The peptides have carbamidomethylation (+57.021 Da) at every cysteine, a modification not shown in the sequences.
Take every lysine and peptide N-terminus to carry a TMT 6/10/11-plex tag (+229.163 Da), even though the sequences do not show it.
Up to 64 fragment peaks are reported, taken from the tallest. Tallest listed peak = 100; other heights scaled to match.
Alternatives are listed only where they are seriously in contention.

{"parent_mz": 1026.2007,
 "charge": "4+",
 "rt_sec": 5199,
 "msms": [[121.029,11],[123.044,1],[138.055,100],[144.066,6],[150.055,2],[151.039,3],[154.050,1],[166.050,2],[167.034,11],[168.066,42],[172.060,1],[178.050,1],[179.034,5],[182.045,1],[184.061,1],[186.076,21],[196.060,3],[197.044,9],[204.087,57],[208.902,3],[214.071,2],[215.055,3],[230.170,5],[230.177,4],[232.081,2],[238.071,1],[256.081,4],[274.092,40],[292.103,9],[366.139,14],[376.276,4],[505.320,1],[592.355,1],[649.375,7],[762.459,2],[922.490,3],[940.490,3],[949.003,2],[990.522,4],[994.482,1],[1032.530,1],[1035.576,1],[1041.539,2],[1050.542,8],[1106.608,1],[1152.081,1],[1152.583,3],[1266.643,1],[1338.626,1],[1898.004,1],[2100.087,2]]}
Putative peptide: N[Glycan:HexNAc4Hex5NeuAc2]SSLCALCIGSEK
Reliability: fairly high, 90%
Other candidates: -
Theoretical neutral mass: 4100.7575 Da
Precursor mass error: +3.9 ppm
Backbone bonds with an ion: 9 of 12
Taxon: Bos taurus
Precursor neutral mass: 4100.774 Da
Order taken from the database: N1-L4
Peak assignments: y1 (376.28), y2 (505.32), y3 (592.36), y4 (649.38), y5 (762.46), y6 (922.49), y7 (1035.58), y8 (1106.61), y9 (1266.64), HexNAc fragment (138.06), HexNAc fragment (144.07), HexNAc-2H2O (168.07), HexNAc-H2O (186.08), HexNAc (204.09), NeuAc-H2O (274.09), NeuAc (292.10), HexHexNAc (366.14), Y0(2+) (949.00), Y1(2+) (1050.54), Y2(2+) (1152.08), Y1 (2100.09), intact tag (230.17), Y2(2+) iso1 (1152.58)

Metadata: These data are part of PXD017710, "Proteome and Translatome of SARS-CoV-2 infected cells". Taxonomy: Homo sapiens. Sample details: run type: fraction series; material: cells; fraction: 3. Protease: trypsin. Note that the data were acquired on Q Exactive HF with HCD fragmentation.